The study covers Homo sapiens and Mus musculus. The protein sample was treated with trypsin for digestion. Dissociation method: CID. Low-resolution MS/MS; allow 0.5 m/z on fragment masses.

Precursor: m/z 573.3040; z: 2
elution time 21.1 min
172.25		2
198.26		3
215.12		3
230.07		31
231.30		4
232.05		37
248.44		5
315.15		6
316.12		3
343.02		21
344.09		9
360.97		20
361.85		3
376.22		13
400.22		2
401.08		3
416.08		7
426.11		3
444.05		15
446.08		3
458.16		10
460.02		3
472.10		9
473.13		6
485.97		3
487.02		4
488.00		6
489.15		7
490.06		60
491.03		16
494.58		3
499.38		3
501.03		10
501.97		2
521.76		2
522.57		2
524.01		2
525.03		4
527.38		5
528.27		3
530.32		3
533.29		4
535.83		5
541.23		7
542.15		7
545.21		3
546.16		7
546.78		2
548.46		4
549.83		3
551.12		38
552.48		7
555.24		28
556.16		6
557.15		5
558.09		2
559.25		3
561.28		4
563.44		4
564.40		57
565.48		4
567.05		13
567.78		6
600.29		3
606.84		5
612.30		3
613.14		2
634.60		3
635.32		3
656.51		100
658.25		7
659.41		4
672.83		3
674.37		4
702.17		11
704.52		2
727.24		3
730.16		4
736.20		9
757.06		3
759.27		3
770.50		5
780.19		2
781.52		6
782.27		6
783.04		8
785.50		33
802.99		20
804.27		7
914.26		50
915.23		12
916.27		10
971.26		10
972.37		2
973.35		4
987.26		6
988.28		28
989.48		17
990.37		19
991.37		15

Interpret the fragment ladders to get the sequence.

Precursor at m/z 573.3040 and 2+, hence neutral mass 1144.593 Da.

The y ions, taken from the C-terminus, build up from water plus a proton (19.018):
y2 232.05: +213.03 = a mass that would fit G + R, or N + V
y3 360.97: +128.92 = E
y4 490.06: +129.09 = E
y6 702.17: +212.11 = a mass that would fit D + P, or L/I + V
y7 802.99: +100.82 = T
Last y -> MH+ (whole peptide): 342.61 = L/I with the terminal +229.16

For the b series, read from the N-terminus and start from a proton (1.007):
b1 343.02: +342.01 = L/I with the terminal +229.16
b2 444.05: +101.03 = T
b3 541.23: +97.18 = P
b ion 914.26: +373.03 = a gap, left open
b ion 971.26: +57.00 = G
What is left from the last b ion to MH+ less water: 156.33 = R

Between the cleavages of b 541.23 and y 490.06, by the precursor mass: 115.32 = D

The matching peptide is (+229.16)-ITPDEEGR; 1144.593 Da is its calculated mass. The masses do not tell L from I, so that choice is not read from the ladders.

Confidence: 0.99
Assigned peaks:
m/z 232.05: y2
m/z 360.97: y3
m/z 490.06: y4
m/z 702.17: y6
m/z 802.99: y7
m/z 343.02: b1
m/z 444.05: b2
m/z 541.23: b3
m/z 914.26: b6
m/z 971.26: b7
m/z 472.10: y4-H2O
m/z 426.11: b2-H2O
m/z 315.15: a1
m/z 416.08: a2
m/z 564.40: precursor-H2O++
m/z 361.85: y3 M+1
m/z 491.03: y4 M+1
m/z 915.23: b6 M+1
m/z 972.37: b7 M+1